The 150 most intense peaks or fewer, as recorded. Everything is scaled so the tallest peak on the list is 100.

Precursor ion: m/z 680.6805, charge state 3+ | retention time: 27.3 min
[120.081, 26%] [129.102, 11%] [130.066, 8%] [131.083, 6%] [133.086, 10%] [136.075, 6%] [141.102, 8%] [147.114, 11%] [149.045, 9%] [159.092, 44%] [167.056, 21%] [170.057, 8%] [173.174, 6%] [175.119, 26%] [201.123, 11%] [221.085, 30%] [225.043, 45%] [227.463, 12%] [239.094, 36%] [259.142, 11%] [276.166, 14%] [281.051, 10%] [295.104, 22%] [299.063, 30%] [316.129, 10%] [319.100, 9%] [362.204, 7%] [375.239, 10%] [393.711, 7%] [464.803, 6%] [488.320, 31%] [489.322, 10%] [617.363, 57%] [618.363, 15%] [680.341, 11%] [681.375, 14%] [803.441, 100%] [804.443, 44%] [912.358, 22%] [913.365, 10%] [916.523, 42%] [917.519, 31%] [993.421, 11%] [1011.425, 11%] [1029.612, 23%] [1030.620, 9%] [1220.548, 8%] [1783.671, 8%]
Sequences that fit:
1. SADM(ox)WSFAVLLWELVTR	very high
Mods: oxidation on M4 | Elemental formula: C95H142N22O26S | Monoisotopic mass: 2039.0186 Da | Mass error: +0.5 ppm | Bonds covered: 9 of 16 | Measured neutral mass: 2039.020 Da
Fragment matches:
| m/z | ion |
|---|---|
| 120.081 | imm. F |
| 131.083 | a2 |
| 159.092 | imm. W |
| 175.119 | y1 |
| 201.123 | internal VT |
| 259.142 | y2-17 |
| 276.166 | y2 |
| 316.129 | internal WE |
| 375.239 | y3 |
| 393.711 | y6-17^2 |
| 488.320 | y4 |
| 489.322 | y4 M+1 |
| 617.363 | y5 |
| 618.363 | y5 M+1 |
| 803.441 | y6 |
| 804.443 | y6 M+1 |
| 912.358 | b8 |
| 913.365 | b8 M+1 |
| 916.523 | y7 |
| 917.519 | y7 M+1 |
| 993.421 | b9-18 |
| 1011.425 | b9 |
| 1029.612 | y8 |
| 1030.620 | y8 M+1 |

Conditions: Recorded for this sample: strain: H9c2. Enzyme: trypsin. The peptide ions were fragmented by HCD.